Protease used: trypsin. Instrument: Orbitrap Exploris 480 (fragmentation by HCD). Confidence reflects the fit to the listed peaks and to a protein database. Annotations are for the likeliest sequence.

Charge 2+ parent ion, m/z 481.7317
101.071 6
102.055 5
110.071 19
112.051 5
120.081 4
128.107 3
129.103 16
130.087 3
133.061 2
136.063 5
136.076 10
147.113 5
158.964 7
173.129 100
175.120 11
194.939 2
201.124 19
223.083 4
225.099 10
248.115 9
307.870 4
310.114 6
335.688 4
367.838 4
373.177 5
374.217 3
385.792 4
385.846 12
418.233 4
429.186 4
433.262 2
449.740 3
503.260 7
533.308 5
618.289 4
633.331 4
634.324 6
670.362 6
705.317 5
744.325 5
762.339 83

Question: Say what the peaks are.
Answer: y_1 at 175.120 | y_3 at 374.217 | y_4 at 503.260 | y_5 at 618.289 | y_6 at 705.317 | y_7 at 762.339 | b_2 at 201.124 | y_7-H2O at 744.325 | a_2 at 173.129 | immonium Q at 101.071 | immonium E at 102.055

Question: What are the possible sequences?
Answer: TVGSDEAQR, very high

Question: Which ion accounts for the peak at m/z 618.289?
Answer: The ion y_5 gives the peak at m/z 618.289; it corresponds to the last 5 residues (DEAQR), charge 1+.

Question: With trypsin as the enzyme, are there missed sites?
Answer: No.